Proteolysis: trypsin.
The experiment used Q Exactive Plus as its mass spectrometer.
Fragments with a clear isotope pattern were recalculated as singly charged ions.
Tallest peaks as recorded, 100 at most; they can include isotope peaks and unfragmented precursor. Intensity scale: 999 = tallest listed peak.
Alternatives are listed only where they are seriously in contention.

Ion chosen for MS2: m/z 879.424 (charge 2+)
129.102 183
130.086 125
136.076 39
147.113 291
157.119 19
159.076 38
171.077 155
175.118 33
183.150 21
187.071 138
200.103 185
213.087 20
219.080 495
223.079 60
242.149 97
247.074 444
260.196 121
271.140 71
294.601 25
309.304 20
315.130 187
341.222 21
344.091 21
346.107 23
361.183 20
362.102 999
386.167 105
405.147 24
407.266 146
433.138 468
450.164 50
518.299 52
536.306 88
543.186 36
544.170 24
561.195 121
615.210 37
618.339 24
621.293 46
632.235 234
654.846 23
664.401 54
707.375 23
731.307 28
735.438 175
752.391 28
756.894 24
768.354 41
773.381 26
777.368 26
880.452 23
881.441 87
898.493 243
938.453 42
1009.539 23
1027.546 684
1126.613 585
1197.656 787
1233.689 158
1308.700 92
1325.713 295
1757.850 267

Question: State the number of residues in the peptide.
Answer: 15 residues long.

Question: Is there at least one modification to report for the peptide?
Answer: The answer is no.

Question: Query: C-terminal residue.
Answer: Lysine, K.

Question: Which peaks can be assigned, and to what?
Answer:
147.113 → y1
260.196 → y2
407.266 → y3
536.306 → y4
664.401 → y5
735.438 → y6
898.493 → y7
1027.546 → y8
1126.613 → y9
1197.656 → y10
1325.713 → y11
247.074 → b2
362.102 → b3
433.138 → b4
561.195 → b5
632.235 → b6
731.307 → b7
129.102 → y1-H2O
130.086 → y1-NH3
518.299 → y4-H2O
1009.539 → y8-H2O
654.846 → y11-NH3^2
344.091 → b3-H2O
543.186 → b5-H2O
544.170 → b5-NH3
615.210 → b6-NH3
219.080 → a2
1757.850 → precursor
159.076 → DA-CO internal
187.071 → DA internal
200.103 → AQ internal
271.140 → AQA internal
315.130 → DAQ internal
386.167 → DAQA internal
136.076 → immonium Y

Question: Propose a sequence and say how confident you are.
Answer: {"DMDAQAVEYAKEFLK": "very high, 99%"}

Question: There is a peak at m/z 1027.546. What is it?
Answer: The ion y8 gives the peak at m/z 1027.546; it corresponds to the last 8 residues (EYAKEFLK), charge 1+.